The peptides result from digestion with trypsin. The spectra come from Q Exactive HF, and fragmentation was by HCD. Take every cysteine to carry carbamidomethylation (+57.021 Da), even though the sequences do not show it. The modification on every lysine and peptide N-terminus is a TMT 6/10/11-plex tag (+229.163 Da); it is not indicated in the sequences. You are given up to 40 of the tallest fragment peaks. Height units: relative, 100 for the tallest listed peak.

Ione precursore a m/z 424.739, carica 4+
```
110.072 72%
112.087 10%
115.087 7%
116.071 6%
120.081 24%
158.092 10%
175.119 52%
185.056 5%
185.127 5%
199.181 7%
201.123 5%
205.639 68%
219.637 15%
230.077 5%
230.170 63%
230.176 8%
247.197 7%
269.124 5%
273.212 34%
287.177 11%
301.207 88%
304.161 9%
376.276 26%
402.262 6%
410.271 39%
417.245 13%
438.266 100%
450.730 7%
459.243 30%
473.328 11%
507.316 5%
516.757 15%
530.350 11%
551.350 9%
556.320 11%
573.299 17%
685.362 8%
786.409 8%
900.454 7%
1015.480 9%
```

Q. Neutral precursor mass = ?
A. Taking the proton mass 1.00728 off the m/z and then multiplying by 4 gives 1694.927 Da.

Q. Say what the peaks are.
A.
* 175.119 = y1
* 304.161 = y2
* 417.245 = y3
* 287.177 = y4²⁺
* 459.243 = y7²⁺
* 516.757 = y8²⁺
* 573.299 = y9²⁺
* 301.207 = b1
* 438.266 = b2
* 219.637 = b2²⁺
* 551.350 = b3
* 158.092 = y1-NH3
* 556.320 = y4-NH3
* 685.362 = y5-NH3
* 786.409 = y6-NH3
* 900.454 = y7-NH3
* 450.730 = y7-NH3²⁺
* 1015.480 = y8-NH3
* 273.212 = a1
* 410.271 = a2
* 230.077 = internal DN
* 110.072 = H immonium
* 112.087 = R-NH3 immonium
* 230.170 = tag ion

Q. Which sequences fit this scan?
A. AHLLDNTERLER
Est. probability: 0.99
Alternatives: none

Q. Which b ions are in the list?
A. b1, b2 and b3.

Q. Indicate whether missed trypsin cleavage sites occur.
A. The count is 1, after R9.

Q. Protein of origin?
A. Vesicle transport through interaction with t-SNAREs homolog 1A (VTI1A, Q96AJ9), residues 116 to 127.

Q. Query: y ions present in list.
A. y1, y2, y3, y4, y7, y8 and y9.